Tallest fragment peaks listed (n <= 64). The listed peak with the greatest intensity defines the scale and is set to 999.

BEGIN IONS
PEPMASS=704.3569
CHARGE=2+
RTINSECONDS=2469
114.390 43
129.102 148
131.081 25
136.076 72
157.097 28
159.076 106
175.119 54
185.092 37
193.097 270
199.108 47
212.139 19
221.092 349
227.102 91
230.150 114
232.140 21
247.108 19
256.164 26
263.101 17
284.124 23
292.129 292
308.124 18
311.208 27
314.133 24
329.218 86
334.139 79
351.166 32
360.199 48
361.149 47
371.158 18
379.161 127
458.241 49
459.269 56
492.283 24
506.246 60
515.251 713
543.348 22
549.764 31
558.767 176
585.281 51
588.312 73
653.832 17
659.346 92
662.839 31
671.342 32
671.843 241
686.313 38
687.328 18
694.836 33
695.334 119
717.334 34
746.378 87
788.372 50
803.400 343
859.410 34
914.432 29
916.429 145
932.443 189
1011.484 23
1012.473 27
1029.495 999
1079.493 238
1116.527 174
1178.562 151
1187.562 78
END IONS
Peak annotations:
y_1 +R: 175.119
y_2 +G: 232.140
y_4 +PE: 458.241
y_6 +C[Carbamidomethyl]V: 717.334
y_7 +A: 788.372
y_8 +A: 859.410
y_9 +G: 916.429
y_10 +Y: 1079.493
y_11 +V: 1178.562
y_12 2+ +K: 653.832
b_2 +TK: 230.150
b_3 +V: 329.218
b_4 +Y: 492.283
b_2-H2O: 212.139
b_3-H2O: 311.208
imm Y: 136.076
ID: TKVYGAAC[Carbamidomethyl]VPEGR (confidence 0.99)
Modifications: carbamidomethylation on C8 | Monoisotopic mass: 1406.6976 Da | Mass error: +1.1 ppm | Backbone bonds with an ion: 10 of 12 | Observed mass: 1406.699 Da | Order not shown by the fragments: C8-V9, P10-E11
Likely also present: GYASPEGSAEVNAR (2+, m/z 704.32): b_2 221.092, b_3 292.129, y_3 360.199, b_4 379.161, y_4 459.269, y_5 588.312, y_6 659.346, y_7 746.378, y_8 803.400, y_9 932.443, y_10 1029.495, y_11 1116.527, y_12 1187.562

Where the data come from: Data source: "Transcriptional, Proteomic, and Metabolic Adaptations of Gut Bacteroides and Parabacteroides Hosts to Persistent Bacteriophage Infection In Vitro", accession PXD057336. Digestion enzyme: trypsin. Fragmentation by HCD; spectra measured on Orbitrap Exploris 480.